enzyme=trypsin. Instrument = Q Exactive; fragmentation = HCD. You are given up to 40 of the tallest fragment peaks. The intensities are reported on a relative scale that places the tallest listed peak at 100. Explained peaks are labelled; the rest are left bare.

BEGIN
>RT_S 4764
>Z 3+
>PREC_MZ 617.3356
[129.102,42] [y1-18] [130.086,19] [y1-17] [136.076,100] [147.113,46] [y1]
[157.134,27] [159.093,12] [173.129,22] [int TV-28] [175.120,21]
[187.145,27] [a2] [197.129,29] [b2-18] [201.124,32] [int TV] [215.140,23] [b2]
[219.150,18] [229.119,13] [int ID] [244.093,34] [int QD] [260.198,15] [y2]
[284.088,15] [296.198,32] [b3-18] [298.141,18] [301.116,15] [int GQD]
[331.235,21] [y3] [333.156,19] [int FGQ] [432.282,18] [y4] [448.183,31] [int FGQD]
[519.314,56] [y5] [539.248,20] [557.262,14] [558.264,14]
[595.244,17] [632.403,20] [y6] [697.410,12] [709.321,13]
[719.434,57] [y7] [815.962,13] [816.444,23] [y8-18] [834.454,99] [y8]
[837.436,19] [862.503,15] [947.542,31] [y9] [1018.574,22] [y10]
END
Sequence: LTVFGQDAAIDSLSTAIK 0.99
Mass error: +0.9 ppm
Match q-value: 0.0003
Order not fixed by the main ion series: L1-T2, V3-A8